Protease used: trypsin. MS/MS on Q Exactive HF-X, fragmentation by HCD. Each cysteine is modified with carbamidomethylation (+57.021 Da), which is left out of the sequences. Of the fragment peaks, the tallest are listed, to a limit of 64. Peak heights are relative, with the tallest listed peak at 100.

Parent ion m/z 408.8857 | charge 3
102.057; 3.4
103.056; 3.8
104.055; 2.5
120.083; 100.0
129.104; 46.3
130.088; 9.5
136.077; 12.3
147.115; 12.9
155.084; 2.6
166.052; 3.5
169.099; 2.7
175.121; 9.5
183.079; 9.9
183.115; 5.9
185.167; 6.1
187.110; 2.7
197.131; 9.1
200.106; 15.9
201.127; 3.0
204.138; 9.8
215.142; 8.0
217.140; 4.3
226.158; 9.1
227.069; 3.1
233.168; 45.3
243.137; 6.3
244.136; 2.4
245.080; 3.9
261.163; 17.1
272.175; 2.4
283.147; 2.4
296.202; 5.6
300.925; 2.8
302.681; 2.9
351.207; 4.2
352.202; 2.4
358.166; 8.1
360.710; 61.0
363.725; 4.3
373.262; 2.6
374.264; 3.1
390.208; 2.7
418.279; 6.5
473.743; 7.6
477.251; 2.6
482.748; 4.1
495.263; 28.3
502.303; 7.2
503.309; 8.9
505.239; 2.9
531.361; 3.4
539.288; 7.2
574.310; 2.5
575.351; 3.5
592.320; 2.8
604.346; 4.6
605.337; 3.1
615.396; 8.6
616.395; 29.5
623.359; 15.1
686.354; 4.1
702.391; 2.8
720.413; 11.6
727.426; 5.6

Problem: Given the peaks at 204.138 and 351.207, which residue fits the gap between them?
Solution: The peaks are 147.069 apart, matching phenylalanine (F) with residue mass 147.068.

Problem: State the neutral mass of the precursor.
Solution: 1223.635 Da, calculated as (m/z − 1.00728) × 3.

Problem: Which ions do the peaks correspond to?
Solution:
147.115,y1 +K
204.138,y2 +G
351.207,y3 +F
495.263,y5 +GS
623.359,y6 +K
720.413,y7 +P
360.710,y7++
482.748,y9++ +ED
539.288,y10++ +L
261.163,b2 +FL
390.208,b3 +E
505.239,b4 +D
129.104,y1-H2O
130.088,y1-NH3
187.110,y2-NH3
477.251,y5-H2O
473.743,y9-H2O++
233.168,a2
215.142,internal LE-CO
226.158,internal PK
227.069,internal ED-H2O
243.137,internal LE
245.080,internal ED
358.166,internal LED
574.310,internal PKGSFG
102.057,E immonium
120.083,F immonium

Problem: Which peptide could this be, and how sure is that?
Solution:
1. FLEDPKGSFGK (99%)